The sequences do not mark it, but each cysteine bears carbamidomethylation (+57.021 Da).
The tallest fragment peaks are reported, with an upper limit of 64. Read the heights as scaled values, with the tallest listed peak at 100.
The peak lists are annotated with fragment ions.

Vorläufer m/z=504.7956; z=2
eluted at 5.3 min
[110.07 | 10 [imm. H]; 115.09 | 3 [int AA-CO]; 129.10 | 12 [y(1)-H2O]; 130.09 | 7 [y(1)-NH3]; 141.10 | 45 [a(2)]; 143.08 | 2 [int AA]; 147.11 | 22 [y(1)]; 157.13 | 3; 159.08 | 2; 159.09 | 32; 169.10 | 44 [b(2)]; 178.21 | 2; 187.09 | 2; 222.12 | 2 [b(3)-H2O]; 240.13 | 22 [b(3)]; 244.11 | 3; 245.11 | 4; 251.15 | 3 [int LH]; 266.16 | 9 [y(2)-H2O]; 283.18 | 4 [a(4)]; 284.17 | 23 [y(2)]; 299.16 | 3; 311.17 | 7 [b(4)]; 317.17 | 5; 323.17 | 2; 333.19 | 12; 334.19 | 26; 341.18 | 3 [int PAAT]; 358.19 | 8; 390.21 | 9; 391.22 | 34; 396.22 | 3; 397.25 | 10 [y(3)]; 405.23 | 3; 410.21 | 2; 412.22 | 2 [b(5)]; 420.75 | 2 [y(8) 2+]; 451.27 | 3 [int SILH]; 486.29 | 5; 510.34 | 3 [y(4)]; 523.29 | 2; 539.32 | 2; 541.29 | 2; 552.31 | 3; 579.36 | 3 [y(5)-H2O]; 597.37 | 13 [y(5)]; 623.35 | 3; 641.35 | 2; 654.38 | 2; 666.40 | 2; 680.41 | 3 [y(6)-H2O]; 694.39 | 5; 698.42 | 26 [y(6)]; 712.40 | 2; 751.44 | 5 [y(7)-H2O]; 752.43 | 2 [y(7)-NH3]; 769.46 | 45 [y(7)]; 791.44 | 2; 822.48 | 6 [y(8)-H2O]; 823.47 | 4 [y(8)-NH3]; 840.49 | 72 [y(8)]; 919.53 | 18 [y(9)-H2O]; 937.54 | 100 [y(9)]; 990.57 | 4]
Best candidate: APAATSILHK
Confidence: very high, 99%
Could also be: none close
Calculated monoisotopic mass: 1007.5764 Da | Explained intensity: 74% | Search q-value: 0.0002 | Observed mass: 1007.577 Da | Residues whose order the peaks leave open: none

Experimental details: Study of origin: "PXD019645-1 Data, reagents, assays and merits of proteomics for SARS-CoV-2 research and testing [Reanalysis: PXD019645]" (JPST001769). Proteins were digested with trypsin. MS used: Orbitrap Fusion Lumos.